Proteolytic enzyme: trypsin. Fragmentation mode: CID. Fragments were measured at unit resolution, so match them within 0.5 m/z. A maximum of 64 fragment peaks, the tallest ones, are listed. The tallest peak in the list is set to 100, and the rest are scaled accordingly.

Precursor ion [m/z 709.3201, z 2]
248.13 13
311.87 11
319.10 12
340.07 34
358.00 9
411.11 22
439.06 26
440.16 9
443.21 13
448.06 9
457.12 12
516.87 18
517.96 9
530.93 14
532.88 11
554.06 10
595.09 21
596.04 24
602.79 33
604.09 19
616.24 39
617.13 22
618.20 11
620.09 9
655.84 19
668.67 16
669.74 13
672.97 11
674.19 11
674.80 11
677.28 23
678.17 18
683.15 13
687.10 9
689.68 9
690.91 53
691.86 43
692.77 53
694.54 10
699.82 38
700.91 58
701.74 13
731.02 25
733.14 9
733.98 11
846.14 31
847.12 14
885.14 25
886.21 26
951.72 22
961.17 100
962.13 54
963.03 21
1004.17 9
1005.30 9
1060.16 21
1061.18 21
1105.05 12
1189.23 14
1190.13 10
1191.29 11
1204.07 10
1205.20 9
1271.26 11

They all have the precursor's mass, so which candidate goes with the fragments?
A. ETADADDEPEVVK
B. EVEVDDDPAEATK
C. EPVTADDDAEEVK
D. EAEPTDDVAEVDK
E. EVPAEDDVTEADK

Candidate B: EVEVDDDPAEATK.

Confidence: near certain
Labelled peaks:
248.13: y2
319.10: y3
340.07: b3-H2O
358.00: b3
439.06: b4-H2O
440.16: b4-H2O isotope
448.06: y4
457.12: b4
554.06: b5-H2O
595.09: y11++
616.24: y6
687.10: b6
699.82: p-H2O++
731.02: y7
846.14: y8
847.12: y8 isotope
961.17: y9
962.13: y9 isotope
1060.16: y10
1189.23: y11
1190.13: y11 isotope
1271.26: b12